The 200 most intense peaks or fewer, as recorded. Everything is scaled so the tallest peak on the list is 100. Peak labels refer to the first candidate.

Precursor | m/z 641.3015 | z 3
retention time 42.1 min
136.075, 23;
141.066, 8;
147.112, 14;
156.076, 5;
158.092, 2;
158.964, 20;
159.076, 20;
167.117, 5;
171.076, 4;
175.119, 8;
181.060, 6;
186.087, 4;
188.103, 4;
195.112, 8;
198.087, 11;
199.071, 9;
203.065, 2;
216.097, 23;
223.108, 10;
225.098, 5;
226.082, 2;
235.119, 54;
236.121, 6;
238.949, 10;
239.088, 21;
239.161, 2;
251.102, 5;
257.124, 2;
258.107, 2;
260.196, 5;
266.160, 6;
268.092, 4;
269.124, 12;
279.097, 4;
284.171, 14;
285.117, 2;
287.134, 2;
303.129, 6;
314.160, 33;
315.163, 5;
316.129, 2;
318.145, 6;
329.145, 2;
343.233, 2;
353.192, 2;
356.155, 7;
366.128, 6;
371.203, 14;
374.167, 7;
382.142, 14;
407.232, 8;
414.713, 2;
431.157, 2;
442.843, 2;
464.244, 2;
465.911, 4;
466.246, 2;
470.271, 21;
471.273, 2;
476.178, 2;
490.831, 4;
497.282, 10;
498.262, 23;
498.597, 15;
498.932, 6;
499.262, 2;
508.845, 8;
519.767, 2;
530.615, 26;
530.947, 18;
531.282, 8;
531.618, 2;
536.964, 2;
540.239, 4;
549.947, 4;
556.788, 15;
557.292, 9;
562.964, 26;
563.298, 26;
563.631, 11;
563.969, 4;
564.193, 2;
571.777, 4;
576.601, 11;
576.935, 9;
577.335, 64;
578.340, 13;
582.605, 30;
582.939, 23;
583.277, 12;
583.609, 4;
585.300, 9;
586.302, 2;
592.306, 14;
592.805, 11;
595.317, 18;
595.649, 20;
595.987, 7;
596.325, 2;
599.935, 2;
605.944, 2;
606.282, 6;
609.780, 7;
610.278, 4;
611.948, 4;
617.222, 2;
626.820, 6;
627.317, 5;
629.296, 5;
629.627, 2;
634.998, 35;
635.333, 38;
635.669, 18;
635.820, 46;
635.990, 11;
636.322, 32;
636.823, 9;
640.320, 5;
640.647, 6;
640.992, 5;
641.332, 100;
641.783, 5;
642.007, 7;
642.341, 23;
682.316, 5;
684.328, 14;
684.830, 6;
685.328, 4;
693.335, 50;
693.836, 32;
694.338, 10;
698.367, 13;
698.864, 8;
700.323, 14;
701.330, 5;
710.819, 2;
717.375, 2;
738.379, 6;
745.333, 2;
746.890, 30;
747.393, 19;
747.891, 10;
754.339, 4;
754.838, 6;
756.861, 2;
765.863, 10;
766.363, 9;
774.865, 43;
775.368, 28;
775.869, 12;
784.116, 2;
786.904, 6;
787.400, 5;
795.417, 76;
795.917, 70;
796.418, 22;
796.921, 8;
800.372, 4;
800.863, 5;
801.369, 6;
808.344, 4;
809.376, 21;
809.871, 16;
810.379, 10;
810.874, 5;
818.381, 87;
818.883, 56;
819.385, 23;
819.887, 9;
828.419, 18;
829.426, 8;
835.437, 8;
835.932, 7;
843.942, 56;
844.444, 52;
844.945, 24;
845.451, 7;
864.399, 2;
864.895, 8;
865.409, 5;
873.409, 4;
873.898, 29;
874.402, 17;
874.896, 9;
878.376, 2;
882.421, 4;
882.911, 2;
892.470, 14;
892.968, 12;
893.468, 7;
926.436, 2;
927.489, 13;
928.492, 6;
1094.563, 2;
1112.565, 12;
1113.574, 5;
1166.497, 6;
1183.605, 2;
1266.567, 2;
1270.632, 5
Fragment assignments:
y1 147.112
y2 284.171
y3 371.203
y4 470.271
y5 585.300
y6 700.323
y7 828.419
y7(2+) 414.713
y8 927.489
y8(2+) 464.244
y10 1112.565
y10(2+) 556.788
y11 1183.605
y11(2+) 592.306
y12 1270.632
y12(2+) 635.820
y13(2+) 693.335
y14(2+) 774.865
y15(2+) 818.381
y16(2+) 882.421
b2 159.076
b3 287.134
b4 374.167
y2-18 266.160
y3-18 353.192
y6-18 682.316
y9-17(2+) 519.767
y10-18 1094.563
y12-18(2+) 626.820
y13-18(2+) 684.328
y14-18(2+) 765.863
y15-18(2+) 809.376
y16-18(2+) 873.409
y16-17(2+) 873.898
b2-18 141.066
b3-18 269.124
b4-18 356.155
int SAG-18 198.087
int SAG 216.097
int AGQ 257.124
int SQS-18 285.117
int SQS 303.129
int SYD 366.128
Imm-Y 136.075
y4 13C 471.273
y10(2+) 13C 557.292
y5 13C 586.302
y11(2+) 13C 592.805
y12-18(2+) 13C 627.317
y12(2+) 13C 636.322
y12(2+) 13C2 636.823
y13-18(2+) 13C 684.830
y13-18(2+) 13C2 685.328
y13(2+) 13C 693.836
y13(2+) 13C2 694.338
y6 13C 701.330
y14-18(2+) 13C 766.363
y14(2+) 13C 775.368
y14(2+) 13C2 775.869
y15-18(2+) 13C 809.871
y15-18(2+) 13C2 810.379
y15-18(2+) 13C3 810.874
y15(2+) 13C 818.883
y15(2+) 13C2 819.385
y15(2+) 13C3 819.887
y7 13C 829.426
y16-17(2+) 13C 874.402
y16-17(2+) 13C2 874.896
y8 13C 928.492
y10 13C 1113.574
Likeliest peptide: ASQSYDSAGQVKDDVSHK
Chance of being right: 99%
Also possible: none found
Mass error: +0.7 ppm
Intensity explained: 39%
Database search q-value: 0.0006
Neutral mass: 1920.883 Da
Order not shown by the fragments: A1-S2, G9-Q10

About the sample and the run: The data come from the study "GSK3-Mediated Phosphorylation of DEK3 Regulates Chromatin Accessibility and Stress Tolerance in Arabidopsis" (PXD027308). Origin (species): Arabidopsis thaliana. Sample conditions: material: seedling nuclei; time: 10 days old; genotype: DEK3 T313D-GFP (phospho-mimic); treatment: GFP immunoprecipitation; extract: anti-GFP pull-down of cross-linked nuclear extract. Digest: trypsin. The fragmentation method was HCD, and the measurements were made on Q Exactive.